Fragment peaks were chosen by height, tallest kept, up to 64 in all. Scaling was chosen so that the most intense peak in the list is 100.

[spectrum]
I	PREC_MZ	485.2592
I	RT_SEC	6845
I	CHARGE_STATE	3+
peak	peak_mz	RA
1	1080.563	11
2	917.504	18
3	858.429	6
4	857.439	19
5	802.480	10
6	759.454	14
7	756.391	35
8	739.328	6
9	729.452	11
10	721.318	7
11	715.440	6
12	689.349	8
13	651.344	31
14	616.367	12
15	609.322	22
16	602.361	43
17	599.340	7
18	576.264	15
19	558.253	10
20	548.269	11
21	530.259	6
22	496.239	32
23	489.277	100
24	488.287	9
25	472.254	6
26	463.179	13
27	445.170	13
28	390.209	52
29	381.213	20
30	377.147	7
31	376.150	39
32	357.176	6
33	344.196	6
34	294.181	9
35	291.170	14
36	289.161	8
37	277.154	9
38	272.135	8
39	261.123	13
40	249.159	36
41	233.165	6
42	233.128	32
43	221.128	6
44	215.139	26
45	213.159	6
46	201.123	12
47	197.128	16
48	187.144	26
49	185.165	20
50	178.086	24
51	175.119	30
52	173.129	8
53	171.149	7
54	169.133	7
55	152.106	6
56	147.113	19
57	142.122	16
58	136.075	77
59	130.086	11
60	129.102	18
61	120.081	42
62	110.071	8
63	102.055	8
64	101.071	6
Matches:
1) IYPYDSLIVTNR	0.99
Calculated monoisotopic mass: 1452.7613 Da
Precursor error: -3.8 ppm
Intensity explained: 44%
Bonds covered: 10 of 11
Residues the ladder does not order: I1-Y2
Assignments: y4 at 489.277; imm Y at 136.075; y3 at 390.209; y5 at 602.361; internal-PYD at 376.150; a2 at 249.159; y1 at 175.119; y8 at 917.504; internal-PYDSL at 576.264; internal-PYDS at 463.179; y9 at 1080.563; y7 at 802.480; b2 at 277.154; y2-NH3 at 272.135; y2 at 289.161; internal-PYDSLI at 689.349; b6-H2O at 721.318; y6 at 715.440; b6 at 739.328; y4-NH3 at 472.254

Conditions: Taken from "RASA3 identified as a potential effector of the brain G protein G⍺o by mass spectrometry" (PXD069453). The analysed material came from Mus musculus. The sample: material: whole brain lysate immunoprecipitate; treatment: anti-Gαo IP, GTPγS; dose: 100 µM nucleotide; extract: gel plug in-gel tryptic digest. Enzyme: trypsin. Acquisition instrument: Q Exactive Plus.